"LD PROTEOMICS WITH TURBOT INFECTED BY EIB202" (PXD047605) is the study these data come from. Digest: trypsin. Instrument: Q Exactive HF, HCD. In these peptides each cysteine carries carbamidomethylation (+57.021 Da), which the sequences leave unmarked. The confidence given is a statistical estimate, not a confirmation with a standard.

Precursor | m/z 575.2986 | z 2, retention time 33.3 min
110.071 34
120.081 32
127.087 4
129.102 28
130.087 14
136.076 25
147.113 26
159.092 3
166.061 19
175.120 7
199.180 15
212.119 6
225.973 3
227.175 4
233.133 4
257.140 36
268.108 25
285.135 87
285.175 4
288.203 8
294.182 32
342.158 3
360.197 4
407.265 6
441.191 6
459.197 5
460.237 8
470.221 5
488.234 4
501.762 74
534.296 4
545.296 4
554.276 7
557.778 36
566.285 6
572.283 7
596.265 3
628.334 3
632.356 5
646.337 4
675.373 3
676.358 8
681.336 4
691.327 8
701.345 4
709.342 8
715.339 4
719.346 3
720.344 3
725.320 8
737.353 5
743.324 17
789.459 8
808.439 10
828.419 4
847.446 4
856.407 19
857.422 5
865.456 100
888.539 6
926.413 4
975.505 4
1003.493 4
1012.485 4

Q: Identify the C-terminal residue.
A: The residue is lysine (K).

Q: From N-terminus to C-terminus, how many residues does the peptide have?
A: It has 10 residues.

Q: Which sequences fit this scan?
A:
1) FHGGASWIFK (high)

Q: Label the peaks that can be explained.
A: {"y8+": 865.456, "b2+": 285.135, "y9++": 501.762, "a2+": 257.140, "H immonium": 110.071, "F immonium": 120.081, "y2+": 294.182, "y1-H2O+": 129.102, "y1+": 147.113, "b8+": 856.407, "b7+": 743.324, "y1-NH3+": 130.087, "y7+": 808.439, "b7-H2O+": 725.320, "y3+": 407.265, "prec-H2O++": 566.285, "b5+": 470.221, "a8+": 828.419, "b9+": 1003.493, "y8-H2O+": 847.446, "W immonium": 159.092, "b3+": 342.158}

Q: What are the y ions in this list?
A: y1, y2, y3, y7, y8 and y9.

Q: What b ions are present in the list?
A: b2, b3, b5, b7, b8 and b9.